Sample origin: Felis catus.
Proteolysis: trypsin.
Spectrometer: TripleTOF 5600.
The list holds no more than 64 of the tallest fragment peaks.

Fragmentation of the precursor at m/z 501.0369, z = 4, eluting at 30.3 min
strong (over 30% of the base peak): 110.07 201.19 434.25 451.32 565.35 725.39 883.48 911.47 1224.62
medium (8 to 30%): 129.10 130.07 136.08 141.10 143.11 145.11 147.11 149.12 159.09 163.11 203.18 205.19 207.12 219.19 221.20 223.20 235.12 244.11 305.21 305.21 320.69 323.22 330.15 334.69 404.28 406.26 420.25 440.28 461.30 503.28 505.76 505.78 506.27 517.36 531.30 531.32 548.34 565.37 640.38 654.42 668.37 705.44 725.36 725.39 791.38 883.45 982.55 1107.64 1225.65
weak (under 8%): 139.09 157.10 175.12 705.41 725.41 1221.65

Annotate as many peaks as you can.
y1+ (451.32), y2+ (565.35), b1+ (434.25), b2+ (531.30), b3+ (668.37), b3++ (334.69), b4+ (725.39), b5+ (911.47), b6++ (505.76), b8+ (1224.62), y2-NH3+ (548.34), a1+ (406.26), a3+ (640.38), imm(H) (110.07), imm(W) (159.09), cleaved tag (305.21)

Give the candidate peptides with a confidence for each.
(+304.21)-EPHGWVVDLVNK(+304.21) (secure, 99%)

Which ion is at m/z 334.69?
The peak at m/z 334.69 belongs to b3++, i.e. the first 3 residues (EPH), charge 2+.

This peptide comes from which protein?
ubiquitinyl hydrolase 1 (USP24, A0ABI7ZRG4), residues 275 to 286.

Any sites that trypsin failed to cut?
None.